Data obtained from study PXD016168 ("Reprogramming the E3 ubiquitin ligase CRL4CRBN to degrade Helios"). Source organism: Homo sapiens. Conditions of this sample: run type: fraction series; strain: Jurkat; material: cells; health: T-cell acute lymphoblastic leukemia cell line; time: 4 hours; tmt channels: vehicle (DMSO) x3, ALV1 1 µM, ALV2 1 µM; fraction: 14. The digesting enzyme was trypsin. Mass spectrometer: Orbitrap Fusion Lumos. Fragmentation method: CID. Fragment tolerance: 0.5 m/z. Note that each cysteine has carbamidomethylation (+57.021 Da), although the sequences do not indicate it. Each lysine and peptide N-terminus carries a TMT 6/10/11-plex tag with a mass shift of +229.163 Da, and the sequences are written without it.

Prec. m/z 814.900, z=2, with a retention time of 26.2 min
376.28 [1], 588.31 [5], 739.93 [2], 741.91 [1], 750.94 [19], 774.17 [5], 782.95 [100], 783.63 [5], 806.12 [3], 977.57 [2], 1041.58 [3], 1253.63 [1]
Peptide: ENDM[Oxidation]EM[Oxidation]EIK, 90%
Mods: oxidation on M4 and oxidation on M6
Formula: C61[13C]8H115N13[15N]2O25S2
Monoisotopic mass: 1627.7839 Da
Bonds covered: 2 of 8
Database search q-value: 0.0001
Source protein: ESF1 homolog (ESF1, Q9H501)
Measured neutral mass: 1627.785 Da
Residues the ladder does not order: E1-D3, M4-I8
Fragment matches:
mz,ion
376.28,y1
588.31,b3
806.12,p-H2O(2+)
1041.58,y6